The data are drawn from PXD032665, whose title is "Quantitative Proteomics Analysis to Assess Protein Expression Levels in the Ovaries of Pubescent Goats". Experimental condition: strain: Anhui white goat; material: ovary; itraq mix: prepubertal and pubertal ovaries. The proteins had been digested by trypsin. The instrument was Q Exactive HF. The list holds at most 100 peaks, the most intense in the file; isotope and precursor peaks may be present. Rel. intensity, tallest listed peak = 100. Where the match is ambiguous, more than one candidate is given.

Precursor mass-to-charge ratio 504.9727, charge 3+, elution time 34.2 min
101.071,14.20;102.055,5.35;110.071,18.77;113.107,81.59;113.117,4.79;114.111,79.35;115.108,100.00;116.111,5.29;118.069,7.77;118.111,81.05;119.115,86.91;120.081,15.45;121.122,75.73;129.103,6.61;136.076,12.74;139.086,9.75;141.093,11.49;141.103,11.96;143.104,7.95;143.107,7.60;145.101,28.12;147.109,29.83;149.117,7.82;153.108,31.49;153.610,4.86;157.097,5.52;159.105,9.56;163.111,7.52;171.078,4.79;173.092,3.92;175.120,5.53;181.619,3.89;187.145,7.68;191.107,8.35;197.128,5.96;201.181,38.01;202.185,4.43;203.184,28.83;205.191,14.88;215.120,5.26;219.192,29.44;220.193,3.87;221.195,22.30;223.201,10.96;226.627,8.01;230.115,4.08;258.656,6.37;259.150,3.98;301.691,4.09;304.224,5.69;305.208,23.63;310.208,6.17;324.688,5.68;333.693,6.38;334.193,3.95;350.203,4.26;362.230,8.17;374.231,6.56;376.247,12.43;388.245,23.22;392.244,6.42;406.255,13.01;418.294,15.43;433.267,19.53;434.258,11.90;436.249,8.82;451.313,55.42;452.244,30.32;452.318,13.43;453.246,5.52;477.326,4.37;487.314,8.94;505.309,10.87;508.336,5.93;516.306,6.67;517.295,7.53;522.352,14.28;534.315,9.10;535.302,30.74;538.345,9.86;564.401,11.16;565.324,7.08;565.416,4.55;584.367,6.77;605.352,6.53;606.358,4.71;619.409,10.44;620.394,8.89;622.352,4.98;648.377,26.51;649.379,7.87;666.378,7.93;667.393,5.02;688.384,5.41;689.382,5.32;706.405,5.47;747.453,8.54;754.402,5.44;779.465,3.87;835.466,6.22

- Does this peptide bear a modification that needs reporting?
  Affirmative: an iTRAQ 8-plex tag on the N-terminus and an iTRAQ 8-plex tag on K8.

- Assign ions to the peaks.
  immonium E 102.055 | reporter ion 113.107 | reporter ion 113.117 | reporter ion 114.111 | reporter ion 115.108 | reporter ion 116.111 | reporter ion 118.111 | reporter ion 119.115 | reporter ion 121.122 | cleaved tag 305.208 | b1 406.255 | y5(2+) 433.267 | y1 451.313 | y1 isotope 452.318 | b2-18 517.295 | b2 535.302 | y2 538.345 | a3 620.394 | b3 648.377 | y3-18 649.379 | y3 667.393 | b4 747.453

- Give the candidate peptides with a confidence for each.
  (+304.21)-TEIVVESK(+304.21) (very high)